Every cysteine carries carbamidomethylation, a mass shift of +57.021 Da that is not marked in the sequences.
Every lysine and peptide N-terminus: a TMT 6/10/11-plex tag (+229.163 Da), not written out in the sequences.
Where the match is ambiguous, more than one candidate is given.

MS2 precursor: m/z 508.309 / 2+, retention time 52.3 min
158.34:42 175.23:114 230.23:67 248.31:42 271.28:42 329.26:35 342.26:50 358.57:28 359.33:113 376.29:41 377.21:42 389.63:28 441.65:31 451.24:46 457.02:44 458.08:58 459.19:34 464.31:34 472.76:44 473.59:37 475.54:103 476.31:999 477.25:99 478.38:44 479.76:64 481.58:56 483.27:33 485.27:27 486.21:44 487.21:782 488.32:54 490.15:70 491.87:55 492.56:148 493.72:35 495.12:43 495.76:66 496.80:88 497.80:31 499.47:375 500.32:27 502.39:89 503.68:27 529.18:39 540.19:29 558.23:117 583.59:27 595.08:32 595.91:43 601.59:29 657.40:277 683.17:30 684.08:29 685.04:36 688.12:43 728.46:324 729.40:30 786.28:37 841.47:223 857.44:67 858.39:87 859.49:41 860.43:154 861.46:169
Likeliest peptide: EQAVALR [95%]
PTMs: only the fixed ones | Calculated monoisotopic mass: 1014.6025 Da | Share of listed intensity explained: 40% | Backbone bonds with an ion: 4 of 6 | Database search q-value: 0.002 | Precursor neutral mass: 1014.603 Da | Residues whose order the peaks leave open: E1-Q2, V4-A5
Peak assignments:
- b_2, 487.21
- prec-H2O 2+, 499.47
- b_5, 728.46
- y_6 or b_4, 657.40
- b_6, 841.47
- b_3, 558.23
- y_1, 175.23
- y_3 or b_1, 359.33
- b_2 isotope, 488.32
- y_3-NH3, 342.26
- y_2-NH3, 271.28
- b_5 isotope, 729.40

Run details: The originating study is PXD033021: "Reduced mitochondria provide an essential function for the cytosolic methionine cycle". The sample was sourced from Paratrimastix pyriformis. Recorded for this sample: material: cells; tmt channels: differential centrifugation subcellular fractions (LOPIT). Protein digestion was performed with trypsin. MS instrument: Orbitrap Fusion | fragmentation: CID. Low-resolution MS/MS; allow 0.5 m/z on fragment masses.